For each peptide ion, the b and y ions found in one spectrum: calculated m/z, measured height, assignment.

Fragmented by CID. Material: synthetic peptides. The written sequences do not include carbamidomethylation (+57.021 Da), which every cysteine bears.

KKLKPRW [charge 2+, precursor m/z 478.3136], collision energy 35
BEGIN PEAKS
1. 205.097 (0.09) y1
2. 257.197 (0.07) b2
3. 298.218 (0.07) b5^2+
4. 361.198 (0.27) y2
5. 370.281 (0.07) b3
6. 376.269 (0.27) b6^2+
7. 414.266 (0.70) y6^2+
8. 458.251 (0.18) y3
9. 498.376 (0.11) b4
10. 586.346 (0.16) y4
11. 595.429 (1.00) b5
12. 699.430 (0.39) y5
13. 751.530 (0.05) b6
14. 827.525 (0.14) y6
END PEAKS

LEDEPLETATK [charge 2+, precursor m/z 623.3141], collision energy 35
BEGIN PEAKS
1. 243.134 (0.25) b2
2. 248.160 (0.06) y2
3. 319.198 (0.03) y3
4. 358.161 (0.13) b3
5. 380.216 (0.04) y7^2+
6. 420.245 (0.12) y4
7. 487.203 (0.29) b4
8. 502.251 (0.39) y9^2+
9. 549.288 (0.09) y5
10. 566.772 (0.07) y10^2+
11. 584.256 (0.02) b5
12. 662.372 (0.04) y6
13. 697.340 (0.03) b6
14. 759.425 (0.95) y7
15. 826.383 (0.08) b7
16. 888.467 (0.15) y8
17. 927.431 (0.02) b8
18. 998.468 (0.03) b9
19. 1003.494 (1.00) y9
20. 1099.515 (0.03) b10
21. 1132.537 (0.06) y10
END PEAKS

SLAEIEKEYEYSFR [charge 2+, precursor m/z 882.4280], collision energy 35
BEGIN PEAKS
1. 272.160 (0.04) b3
2. 322.187 (0.03) y2
3. 401.203 (0.16) b4
4. 409.219 (0.09) y3
5. 497.219 (0.01) y7^2+
6. 514.287 (0.06) b5
7. 561.267 (0.07) y8^2+
8. 572.283 (0.43) y4
9. 625.788 (0.08) y9^2+
10. 643.330 (0.08) b6
11. 682.330 (0.13) y10^2+
12. 701.325 (0.25) y5
13. 746.851 (0.19) y11^2+
14. 771.425 (0.03) b7
15. 782.370 (0.61) y12^2+
16. 838.912 (0.04) y13^2+
17. 864.389 (0.78) y6
18. 900.467 (0.18) b8
19. 993.431 (1.00) y7
20. 1063.531 (0.09) b9
21. 1121.526 (0.87) y8
22. 1192.573 (0.17) b10
23. 1250.569 (0.91) y9
24. 1355.637 (0.05) b11
25. 1363.653 (0.33) y10
26. 1442.669 (0.02) b12
27. 1492.695 (0.09) y11
28. 1563.733 (0.07) y12
29. 1589.737 (0.02) b13
END PEAKS

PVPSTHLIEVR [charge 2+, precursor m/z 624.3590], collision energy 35
BEGIN PEAKS
1. 197.128 (0.01) b2
2. 274.187 (0.04) y2
3. 403.230 (0.01) y3
4. 516.314 (0.02) y4
5. 526.298 (1.00) y9^2+
6. 575.833 (0.02) y10^2+
7. 766.457 (0.02) y6
8. 954.537 (0.01) y8
9. 974.531 (0.03) b9
10. 1051.589 (0.15) y9
END PEAKS

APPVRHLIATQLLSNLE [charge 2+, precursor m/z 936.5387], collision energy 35
BEGIN PEAKS
1. 462.219 (0.02) y4
2. 478.295 (0.01) b9^2+
3. 521.319 (0.04) b5
4. 528.819 (0.02) b10^2+
5. 575.304 (0.03) y5
6. 592.849 (0.10) b11^2+
7. 649.391 (0.17) b12^2+
8. 658.378 (0.05) b6
9. 688.388 (0.04) y6
10. 705.933 (0.30) b13^2+
11. 749.449 (0.15) b14^2+
12. 754.433 (0.01) y13^2+
13. 771.462 (0.19) b7
14. 806.470 (0.32) b15^2+
15. 816.446 (0.04) y7
16. 852.494 (0.11) y15^2+
17. 863.012 (1.00) b16^2+
18. 884.547 (0.45) b8
19. 901.020 (0.11) y16^2+
20. 917.494 (0.04) y8
21. 955.584 (0.20) b9
22. 988.531 (0.03) y9
23. 1056.631 (0.09) b10
24. 1101.615 (0.03) y10
25. 1184.690 (0.13) b11
26. 1214.699 (0.01) y11
27. 1297.774 (0.17) b12
28. 1351.758 (0.02) y12
29. 1410.858 (0.15) b13
30. 1497.890 (0.02) b14
31. 1507.859 (0.02) y13
32. 1606.927 (0.03) y14
33. 1703.980 (0.04) y15
END PEAKS

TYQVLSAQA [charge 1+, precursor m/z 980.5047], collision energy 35
BEGIN PEAKS
1. 393.177 (0.02) b3
2. 489.267 (0.05) y5
3. 492.245 (0.06) b4
4. 588.335 (0.08) y6
5. 605.329 (0.28) b5
6. 692.361 (0.20) b6
7. 716.394 (0.07) y7
8. 763.398 (0.70) b7
9. 891.457 (1.00) b8
END PEAKS

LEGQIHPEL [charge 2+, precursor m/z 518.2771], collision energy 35
BEGIN PEAKS
1. 243.134 (0.31) b2
2. 300.155 (0.02) b3
3. 358.197 (0.17) y3
4. 428.214 (0.07) b4
5. 452.730 (0.14) b8^2+
6. 461.735 (0.03) y8^2+
7. 495.256 (0.15) y4
8. 541.298 (0.05) b5
9. 608.340 (0.12) y5
10. 678.357 (0.15) b6
11. 736.399 (0.03) y6
12. 775.410 (0.01) b7
13. 793.420 (1.00) y7
14. 904.452 (0.02) b8
15. 922.463 (0.06) y8
END PEAKS

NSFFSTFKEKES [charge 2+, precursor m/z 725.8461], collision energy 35
BEGIN PEAKS
1. 235.092 (0.02) y2
2. 349.151 (0.21) b3
3. 363.187 (0.04) y3
4. 434.724 (0.01) y7^2+
5. 478.240 (0.05) y8^2+
6. 480.235 (0.02) b8^2+
7. 492.230 (0.05) y4
8. 496.219 (0.20) b4
9. 551.774 (0.04) y9^2+
10. 583.251 (0.11) b5
11. 608.803 (0.08) b10^2+
12. 620.325 (0.18) y5
13. 625.309 (0.29) y10^2+
14. 668.825 (0.07) y11^2+
15. 673.325 (1.00) b11^2+
16. 684.299 (0.02) b6
17. 767.393 (0.10) y6
18. 831.367 (0.03) b7
19. 868.441 (0.16) y7
20. 955.473 (0.30) y8
21. 959.462 (0.02) b8
22. 1088.505 (0.13) b9
23. 1102.542 (0.24) y9
24. 1216.600 (0.12) b10
25. 1249.610 (0.07) y10
END PEAKS

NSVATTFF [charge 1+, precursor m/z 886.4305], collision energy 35
BEGIN PEAKS
1. 301.151 (0.03) b3
2. 313.155 (0.03) y2
3. 372.188 (0.03) b4
4. 414.202 (0.05) y3
5. 473.235 (0.09) b5
6. 515.250 (0.13) y4
7. 574.283 (0.18) b6
8. 586.287 (0.11) y5
9. 685.356 (0.90) y6
10. 721.352 (1.00) b7
11. 772.388 (0.03) y7
END PEAKS